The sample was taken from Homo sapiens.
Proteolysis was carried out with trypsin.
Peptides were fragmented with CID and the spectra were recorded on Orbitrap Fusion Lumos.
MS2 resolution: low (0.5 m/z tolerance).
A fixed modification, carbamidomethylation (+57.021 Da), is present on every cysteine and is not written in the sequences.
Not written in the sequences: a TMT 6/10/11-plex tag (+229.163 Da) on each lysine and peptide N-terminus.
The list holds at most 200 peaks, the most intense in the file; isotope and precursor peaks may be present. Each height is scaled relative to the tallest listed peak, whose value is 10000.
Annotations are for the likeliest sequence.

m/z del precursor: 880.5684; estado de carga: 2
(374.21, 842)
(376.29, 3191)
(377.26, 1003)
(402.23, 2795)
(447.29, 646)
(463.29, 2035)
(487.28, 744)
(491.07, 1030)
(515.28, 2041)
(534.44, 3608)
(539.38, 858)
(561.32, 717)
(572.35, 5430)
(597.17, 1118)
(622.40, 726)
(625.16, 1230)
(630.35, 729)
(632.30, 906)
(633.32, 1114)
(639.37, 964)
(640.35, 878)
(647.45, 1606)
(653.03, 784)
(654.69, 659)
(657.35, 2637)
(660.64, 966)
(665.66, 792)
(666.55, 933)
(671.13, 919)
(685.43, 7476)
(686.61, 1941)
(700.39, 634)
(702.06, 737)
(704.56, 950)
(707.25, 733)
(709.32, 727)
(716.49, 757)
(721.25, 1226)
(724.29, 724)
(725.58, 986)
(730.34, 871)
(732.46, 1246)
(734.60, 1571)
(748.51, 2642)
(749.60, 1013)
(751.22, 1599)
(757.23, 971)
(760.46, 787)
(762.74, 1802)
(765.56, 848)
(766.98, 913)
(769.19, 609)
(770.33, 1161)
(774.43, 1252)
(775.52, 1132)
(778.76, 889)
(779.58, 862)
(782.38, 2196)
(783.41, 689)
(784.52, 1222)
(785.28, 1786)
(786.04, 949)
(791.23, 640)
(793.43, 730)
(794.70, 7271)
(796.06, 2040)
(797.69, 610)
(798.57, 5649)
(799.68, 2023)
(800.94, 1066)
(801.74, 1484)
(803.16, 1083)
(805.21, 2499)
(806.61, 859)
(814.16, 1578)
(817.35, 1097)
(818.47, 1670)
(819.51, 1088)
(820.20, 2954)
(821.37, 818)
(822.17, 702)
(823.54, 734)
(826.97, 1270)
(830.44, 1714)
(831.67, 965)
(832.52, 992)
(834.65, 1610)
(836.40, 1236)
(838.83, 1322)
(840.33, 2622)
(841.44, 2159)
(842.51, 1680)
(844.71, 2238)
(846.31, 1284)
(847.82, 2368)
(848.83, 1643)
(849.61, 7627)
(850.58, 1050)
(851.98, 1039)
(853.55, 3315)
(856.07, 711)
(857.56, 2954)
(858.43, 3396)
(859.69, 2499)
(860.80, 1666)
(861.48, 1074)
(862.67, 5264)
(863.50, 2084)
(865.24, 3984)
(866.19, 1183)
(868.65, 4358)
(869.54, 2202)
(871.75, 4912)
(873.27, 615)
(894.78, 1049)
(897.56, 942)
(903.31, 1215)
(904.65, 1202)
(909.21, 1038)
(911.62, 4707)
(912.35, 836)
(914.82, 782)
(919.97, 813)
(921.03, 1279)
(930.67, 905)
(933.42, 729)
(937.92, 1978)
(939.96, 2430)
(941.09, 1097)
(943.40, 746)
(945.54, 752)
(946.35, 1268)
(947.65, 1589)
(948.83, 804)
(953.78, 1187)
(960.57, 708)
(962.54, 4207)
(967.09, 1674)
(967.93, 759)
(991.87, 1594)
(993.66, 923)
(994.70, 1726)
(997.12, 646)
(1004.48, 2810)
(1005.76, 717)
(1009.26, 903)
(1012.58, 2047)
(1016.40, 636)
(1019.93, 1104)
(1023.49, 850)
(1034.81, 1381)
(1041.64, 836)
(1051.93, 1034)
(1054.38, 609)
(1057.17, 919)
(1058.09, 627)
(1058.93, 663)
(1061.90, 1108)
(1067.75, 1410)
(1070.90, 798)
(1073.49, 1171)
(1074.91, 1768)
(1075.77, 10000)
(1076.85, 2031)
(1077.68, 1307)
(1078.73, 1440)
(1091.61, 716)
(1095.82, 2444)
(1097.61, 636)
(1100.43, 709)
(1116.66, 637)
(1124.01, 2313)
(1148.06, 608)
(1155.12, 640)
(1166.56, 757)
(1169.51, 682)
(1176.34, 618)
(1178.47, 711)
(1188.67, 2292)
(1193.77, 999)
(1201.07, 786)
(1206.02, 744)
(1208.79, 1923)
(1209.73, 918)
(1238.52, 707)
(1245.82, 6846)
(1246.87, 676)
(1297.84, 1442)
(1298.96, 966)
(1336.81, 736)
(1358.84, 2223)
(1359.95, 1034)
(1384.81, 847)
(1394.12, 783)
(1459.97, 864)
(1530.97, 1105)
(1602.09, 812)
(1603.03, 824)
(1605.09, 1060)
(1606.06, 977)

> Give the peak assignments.
374.21 a2; 376.29 y1; 377.26 y1 iso1; 402.23 b2; 463.29 y2; 487.28 a3; 515.28 b3; 534.44 y3; 572.35 b4; 630.35 y4-NH3; 647.45 y4; 685.43 b5; 686.61 b5 iso1; 748.51 y5; 749.60 y5 iso1; 798.57 b6; 799.68 b6 iso1; 832.52 y6-NH3; 849.61 y6; 850.58 y6 iso1; 871.75 parent-H2O²⁺; 911.62 b7; 945.54 y7-NH3; 962.54 y7; 994.70 b8-H2O; 1012.58 b8; 1075.77 y8; 1076.85 y8 iso1; 1208.79 b10-H2O; 1209.73 b10-H2O iso1; 1245.82 y10; 1246.87 y10 iso1; 1297.84 b11; 1298.96 b11 iso1; 1358.84 y11; 1359.95 y11 iso1; 1384.81 b12; 1459.97 y12

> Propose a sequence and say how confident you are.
{"ATIGILITTIASK": 0.99}

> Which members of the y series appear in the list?
y1, y2, y3, y4, y5, y6, y7, y8, y10, y11 and y12.

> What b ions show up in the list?
b2, b3, b4, b5, b6, b7, b8, b11 and b12.

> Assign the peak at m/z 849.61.
The signal at m/z 849.61 is annotated y6: the last 6 residues (TTIASK), charge 1+.

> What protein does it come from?
Transportin-2 (TNPO2, O14787), residues 106 to 118.